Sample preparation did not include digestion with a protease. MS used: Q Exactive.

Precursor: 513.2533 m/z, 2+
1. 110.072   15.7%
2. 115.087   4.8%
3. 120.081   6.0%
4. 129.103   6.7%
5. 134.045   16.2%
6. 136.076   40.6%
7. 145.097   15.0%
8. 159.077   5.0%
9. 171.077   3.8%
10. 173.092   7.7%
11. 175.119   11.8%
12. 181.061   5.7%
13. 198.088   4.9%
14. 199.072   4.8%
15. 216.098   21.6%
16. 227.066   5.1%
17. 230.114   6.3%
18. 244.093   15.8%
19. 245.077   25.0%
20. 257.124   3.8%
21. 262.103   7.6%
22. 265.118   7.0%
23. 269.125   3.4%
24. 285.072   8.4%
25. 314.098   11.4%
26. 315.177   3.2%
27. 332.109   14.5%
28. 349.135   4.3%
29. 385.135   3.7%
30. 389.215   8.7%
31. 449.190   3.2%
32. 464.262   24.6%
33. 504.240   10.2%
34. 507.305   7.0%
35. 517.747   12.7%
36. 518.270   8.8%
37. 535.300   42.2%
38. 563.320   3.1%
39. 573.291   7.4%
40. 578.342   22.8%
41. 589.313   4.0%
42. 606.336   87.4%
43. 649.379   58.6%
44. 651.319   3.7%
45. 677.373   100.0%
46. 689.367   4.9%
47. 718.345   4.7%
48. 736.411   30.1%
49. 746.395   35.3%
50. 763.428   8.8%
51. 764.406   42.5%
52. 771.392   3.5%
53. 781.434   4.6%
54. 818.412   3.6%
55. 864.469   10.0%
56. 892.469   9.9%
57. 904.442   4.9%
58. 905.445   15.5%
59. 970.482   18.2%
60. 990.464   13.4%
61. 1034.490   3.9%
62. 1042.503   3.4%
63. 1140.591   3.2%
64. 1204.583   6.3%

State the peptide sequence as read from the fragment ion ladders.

The precursor's neutral mass is 1024.492 Da, given m/z 513.2533 and charge 2+.

y series, C-terminal end first, starting from the mass of water plus a proton (19.018):
y1 134.045: +115.027 = D
y2 262.103: +128.058 = Q
y3 349.135: +87.032 = S
y 718.345: +369.210 = a gap of unknown composition
Mass difference, last y ion to MH+: 307.15 = a gap of unknown composition

b ladder as read from the N-terminus, with a proton (1.007) as the base:
b 464.262: +463.255 = a gap of unknown composition
b 535.300: +71.038 = A
b 606.336: +71.036 = A
b 677.373: +71.037 = A
b 764.406: +87.033 = S
b 892.469: +128.063 = Q
Difference between MH+ less water and the last b ion: 115.02 = D

Between the cleavages of b 464.262 and y 718.345, by the precursor mass: 156.10 = R

Reading, N- to C-terminus: <307.15>RAAASQD (unresolved stretches are given as masses).

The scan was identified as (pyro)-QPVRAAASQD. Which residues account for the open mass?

307.15: (pyro)-QPV, 307.153 by calculation
Total: 1024.494 Da calculated, 1024.492 Da from the precursor.

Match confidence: firm
Ion assignments: 134.05 = y1, 262.10 = y2, 349.14 = y3, 718.35 = y7, 464.26 = b4, 535.30 = b5, 606.34 = b6, 677.37 = b7, 764.41 = b8, 892.47 = b9, 244.09 = y2-H2O, 245.08 = y2-NH3, 332.11 = y3-NH3, 518.27 = b5-NH3, 589.31 = b6-NH3, 746.40 = b8-H2O, 507.31 = a5, 578.34 = a6, 649.38 = a7, 736.41 = a8, 864.47 = a9, 159.08 = int(AS), 198.09 = int(SQ-H2O), 216.10 = int(SQ), 230.11 = int(AAS)